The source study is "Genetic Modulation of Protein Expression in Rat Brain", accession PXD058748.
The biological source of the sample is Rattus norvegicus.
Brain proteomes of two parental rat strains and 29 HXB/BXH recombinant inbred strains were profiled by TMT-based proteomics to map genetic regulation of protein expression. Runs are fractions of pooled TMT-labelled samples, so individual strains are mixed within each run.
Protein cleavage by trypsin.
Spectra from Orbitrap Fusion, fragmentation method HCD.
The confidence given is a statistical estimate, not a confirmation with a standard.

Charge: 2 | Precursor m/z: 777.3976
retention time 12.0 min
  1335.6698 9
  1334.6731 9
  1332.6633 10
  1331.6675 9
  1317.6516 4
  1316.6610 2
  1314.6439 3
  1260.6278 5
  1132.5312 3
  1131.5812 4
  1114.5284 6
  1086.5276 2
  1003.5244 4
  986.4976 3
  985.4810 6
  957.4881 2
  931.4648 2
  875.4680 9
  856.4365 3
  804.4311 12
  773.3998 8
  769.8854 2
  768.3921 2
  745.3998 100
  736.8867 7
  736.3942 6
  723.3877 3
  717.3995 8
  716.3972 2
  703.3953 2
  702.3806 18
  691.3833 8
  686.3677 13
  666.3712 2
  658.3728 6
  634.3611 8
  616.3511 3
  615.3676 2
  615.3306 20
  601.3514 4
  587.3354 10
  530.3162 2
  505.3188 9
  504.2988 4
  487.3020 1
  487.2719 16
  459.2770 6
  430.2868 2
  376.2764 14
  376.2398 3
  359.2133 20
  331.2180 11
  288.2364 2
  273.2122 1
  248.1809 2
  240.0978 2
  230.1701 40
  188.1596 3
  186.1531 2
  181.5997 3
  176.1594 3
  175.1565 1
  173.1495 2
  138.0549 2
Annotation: [(376.2764, "y1"), (505.3188, "y2"), (634.3611, "y3"), (359.2133, "b1"), (487.2719, "b2"), (615.3306, "b3"), (686.3677, "b4"), (773.3998, "b5"), (616.3511, "y3-H2O"), (717.3995, "y4-CH4SO"), (804.4311, "y5-CH4SO"), (875.4680, "y6-CH4SO"), (1003.5244, "y7-CH4SO"), (1131.5812, "y8-CH4SO"), (856.4365, "b6-CH4SO"), (985.4810, "b7-CH4SO"), (1114.5284, "b8-CH4SO"), (331.2180, "a1"), (459.2770, "a2"), (587.3354, "a3"), (658.3728, "a4"), (745.3998, "a5"), (768.3921, "precursor-H2O^2"), (230.1701, "tag ion")]
Candidate peptides:
#1 (tmt)-EQQASM(ox)EEK(tmt): 99%
Monoisotopic mass: 1552.7809 Da | Matched intensity: 69% | Bond coverage: 8 of 8 | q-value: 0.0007 | Protein's organism: Rattus norvegicus | Order not fixed by the main ion series: none